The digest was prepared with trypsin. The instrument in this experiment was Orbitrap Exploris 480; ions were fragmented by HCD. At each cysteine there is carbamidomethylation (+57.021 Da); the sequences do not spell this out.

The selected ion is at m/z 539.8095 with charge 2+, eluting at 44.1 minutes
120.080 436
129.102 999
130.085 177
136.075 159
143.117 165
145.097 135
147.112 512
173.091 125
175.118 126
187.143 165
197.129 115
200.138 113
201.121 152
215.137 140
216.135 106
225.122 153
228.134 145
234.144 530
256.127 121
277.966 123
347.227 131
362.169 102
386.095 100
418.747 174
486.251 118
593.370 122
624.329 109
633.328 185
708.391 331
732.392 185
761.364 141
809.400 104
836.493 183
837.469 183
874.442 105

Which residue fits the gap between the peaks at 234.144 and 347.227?
The match is leucine or isoleucine (L/I): gap 113.083, residue mass 113.084.

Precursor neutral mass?
Neutral mass = 2 × (m/z − 1.00728) = 1077.604 Da.

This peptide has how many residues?
9 residues in total.

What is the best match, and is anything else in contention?
(ac)-SLKDFVISK
Probability: 99%

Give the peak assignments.
120.080 → imm(F)
129.102 → y1-18
130.085 → y1-17
147.112 → y1
201.121 → internal-IS
215.137 → a2
216.135 → y2-18
225.122 → b2-18
234.144 → y2
347.227 → y3
362.169 → internal-DFV
418.747 → y7(2+)
486.251 → b4
593.370 → y5
633.328 → b5
708.391 → y6
732.392 → b6
836.493 → y7

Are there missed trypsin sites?
Number missed: 1, directly after K3.

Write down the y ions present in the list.
y1, y2, y3, y5, y6 and y7.

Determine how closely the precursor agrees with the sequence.
Referenced to the computed m/z of 539.8108, the error is -2.4 ppm.

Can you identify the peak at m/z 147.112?
What appears at m/z 147.112 is y1, namely the last residue (K), charge 1+.